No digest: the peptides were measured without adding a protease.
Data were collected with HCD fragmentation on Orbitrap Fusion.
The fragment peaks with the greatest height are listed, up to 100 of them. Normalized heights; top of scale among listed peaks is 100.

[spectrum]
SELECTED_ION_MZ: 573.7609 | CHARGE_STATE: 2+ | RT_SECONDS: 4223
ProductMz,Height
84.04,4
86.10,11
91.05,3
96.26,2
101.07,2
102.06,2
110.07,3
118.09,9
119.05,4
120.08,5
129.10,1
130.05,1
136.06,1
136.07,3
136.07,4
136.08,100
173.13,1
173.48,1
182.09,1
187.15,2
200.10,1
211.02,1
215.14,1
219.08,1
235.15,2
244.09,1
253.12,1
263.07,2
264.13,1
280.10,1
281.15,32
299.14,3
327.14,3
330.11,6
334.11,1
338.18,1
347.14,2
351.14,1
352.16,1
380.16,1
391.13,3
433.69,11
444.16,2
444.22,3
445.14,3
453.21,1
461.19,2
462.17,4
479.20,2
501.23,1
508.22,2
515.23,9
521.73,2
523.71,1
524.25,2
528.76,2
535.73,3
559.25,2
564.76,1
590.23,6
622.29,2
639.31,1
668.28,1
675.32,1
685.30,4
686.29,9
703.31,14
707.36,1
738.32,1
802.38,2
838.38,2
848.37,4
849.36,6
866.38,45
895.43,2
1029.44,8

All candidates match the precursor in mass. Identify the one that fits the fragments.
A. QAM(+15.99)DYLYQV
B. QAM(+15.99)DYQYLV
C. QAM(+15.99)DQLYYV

Answer: C
A count of matched b and y ions gives 6 for A, 5 for B and 10 for C.

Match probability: 99%
Fragment ions: Imm-Q-NH3 84.04, Imm-L/I 86.10, a1 101.07, y1 118.09, Imm-Y 136.08, b2-H2O 182.09, b2 200.10, internal AM(+15.99) 219.08, internal DQ 244.09, internal M(+15.99)D 263.07, y2 281.15, internal YY-CO 299.14, internal YY 327.14, b3-NH3 330.11, internal AM(+15.99)D 334.11, b3 347.14, internal M(+15.99)DQ 391.13, b4-H2O 444.16, y3 444.22, b4-NH3 445.14, b4 462.17, precursor-H2O²⁺ 564.76, b5 590.23, b6-CH4SO 639.31, a6 675.32, b6-H2O 685.30, b6-NH3 686.29, b6 703.31, b7-CH4SO 802.38, a7 838.38, b7-H2O 848.37, b7-NH3 849.36, b7 866.38, b8 1029.44